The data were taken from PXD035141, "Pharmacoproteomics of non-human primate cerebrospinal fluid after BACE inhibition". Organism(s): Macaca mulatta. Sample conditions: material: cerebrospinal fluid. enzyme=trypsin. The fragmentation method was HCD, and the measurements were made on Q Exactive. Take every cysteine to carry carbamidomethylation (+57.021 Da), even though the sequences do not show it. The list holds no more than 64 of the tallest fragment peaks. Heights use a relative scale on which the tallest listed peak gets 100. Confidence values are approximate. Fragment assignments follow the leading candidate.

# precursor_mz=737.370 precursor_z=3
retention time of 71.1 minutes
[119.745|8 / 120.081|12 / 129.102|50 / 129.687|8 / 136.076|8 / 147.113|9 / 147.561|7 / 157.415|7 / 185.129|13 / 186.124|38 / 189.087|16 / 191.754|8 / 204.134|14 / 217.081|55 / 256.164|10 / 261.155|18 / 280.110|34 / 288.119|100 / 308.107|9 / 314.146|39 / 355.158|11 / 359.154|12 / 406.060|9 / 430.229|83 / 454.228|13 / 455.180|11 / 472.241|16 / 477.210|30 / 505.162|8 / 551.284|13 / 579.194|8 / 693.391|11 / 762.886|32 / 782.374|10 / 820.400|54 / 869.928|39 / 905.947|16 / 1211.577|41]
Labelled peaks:
129.102,y(1)-H2O+
147.113,y(1)+
185.129,int(AL)
186.124,y(2)-H2O+
189.087,a(2)+
204.134,y(2)+
217.081,b(2)+
256.164,int(ALA)
288.119,b(3)+
355.158,int(PGAE)
430.229,y(4)+
454.228,b(5)-H2O+
472.241,b(5)+
762.886,y(16)++
820.400,y(17)++
869.928,y(18)++
1211.577,y(12)+
Ranking:
  SEALAVDGAGKPGAEEAQVPEGK - 90%
Intensity explained: 67%; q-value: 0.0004